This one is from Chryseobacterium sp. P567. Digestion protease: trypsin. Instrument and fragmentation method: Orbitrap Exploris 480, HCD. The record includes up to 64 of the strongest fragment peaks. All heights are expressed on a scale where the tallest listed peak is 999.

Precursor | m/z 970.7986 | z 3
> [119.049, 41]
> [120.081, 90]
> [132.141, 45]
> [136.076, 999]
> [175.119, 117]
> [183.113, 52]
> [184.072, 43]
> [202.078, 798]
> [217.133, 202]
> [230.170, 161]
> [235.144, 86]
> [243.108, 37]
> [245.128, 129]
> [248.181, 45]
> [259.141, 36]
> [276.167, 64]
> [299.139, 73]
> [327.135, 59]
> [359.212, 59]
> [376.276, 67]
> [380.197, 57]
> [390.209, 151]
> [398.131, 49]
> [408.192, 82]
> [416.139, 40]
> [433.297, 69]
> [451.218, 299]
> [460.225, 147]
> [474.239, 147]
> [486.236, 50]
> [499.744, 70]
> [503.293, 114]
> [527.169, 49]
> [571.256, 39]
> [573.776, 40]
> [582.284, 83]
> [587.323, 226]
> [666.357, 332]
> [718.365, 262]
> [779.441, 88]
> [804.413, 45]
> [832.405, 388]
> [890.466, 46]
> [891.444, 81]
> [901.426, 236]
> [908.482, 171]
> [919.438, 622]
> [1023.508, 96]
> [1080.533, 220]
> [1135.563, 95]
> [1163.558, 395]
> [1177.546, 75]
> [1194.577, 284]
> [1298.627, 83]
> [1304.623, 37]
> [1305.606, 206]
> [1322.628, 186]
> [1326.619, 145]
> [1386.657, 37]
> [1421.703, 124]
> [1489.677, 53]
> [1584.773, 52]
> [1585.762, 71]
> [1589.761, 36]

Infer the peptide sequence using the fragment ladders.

The neutral mass of the precursor (m/z 970.7986, 3+) is 2909.374 Da.

Here is the y series, read from the C-terminus and starting from water plus a proton (19.018):
y1 175.119: +156.101 = R
y2 276.167: +101.048 = T
y3 390.209: +114.042 = N
y4 503.293: +113.084 = L/I
y5 666.357: +163.064 = Y
y6 779.441: +113.084 = L/I
y7 908.482: +129.041 = E
y8 1023.508: +115.026 = D
y9 1080.533: +57.025 = G
y10 1194.577: +114.044 = N
y11 1322.628: +128.051 = Q
y12 1421.703: +99.075 = V
y13 1584.773: +163.070 = Y
From the end of the y ladder to the whole peptide (MH+): 1325.61 = unidentified residues

b series read N-terminus first; origin at a proton (1.007):
b1 359.212: +358.205 = E with the terminal +229.16
b2 474.239: +115.027 = D
b3 587.323: +113.084 = L/I
b4 718.365: +131.042 = M
b5 832.405: +114.040 = N
b6 919.438: +87.033 = S
b8 1163.558: +244.120 = possibly F + P, or L/I + M (order not shown)
b9 1326.619: +163.061 = Y
b10 1489.677: +163.058 = Y

So far the sequence reads [+229.1629]-EDLMNS(244.120 Da)YYVQNGDELYLNTR, with masses in place of the unread parts. Leu and Ile weigh the same, so both are written L.

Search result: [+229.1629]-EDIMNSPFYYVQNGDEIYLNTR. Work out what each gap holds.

The gap of 244.120 is PF, calculated 244.121.
Whole peptide: calculated 2909.374 Da, measured 2909.374.

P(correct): 99%
Peak assignments:
imm(F) 120.08
imm(Y) 136.08
y1 175.12
internal PF-CO 217.13
cleaved tag 230.17
internal QN 243.11
internal PF 245.13
y2-NH3 259.14
y2 276.17
internal YY-CO 299.14
internal YY 327.14
b1 359.21
y3 390.21
internal PFY 408.19
internal NGDE 416.14
b2 474.24
y4 503.29
internal PFYY 571.26
b3 587.32
y5 666.36
b4 718.37
y6 779.44
a5 804.41
b5 832.41
y7-H2O 890.47
a6 891.44
b6-H2O 901.43
y7 908.48
b6 919.44
y8 1023.51
y9 1080.53
a8 1135.56
b8 1163.56
y10-NH3 1177.55
y10 1194.58
a9 1298.63
y11-H2O 1304.62
y11-NH3 1305.61
y11 1322.63
b9 1326.62
y12 1421.70
b10 1489.68
y13 1584.77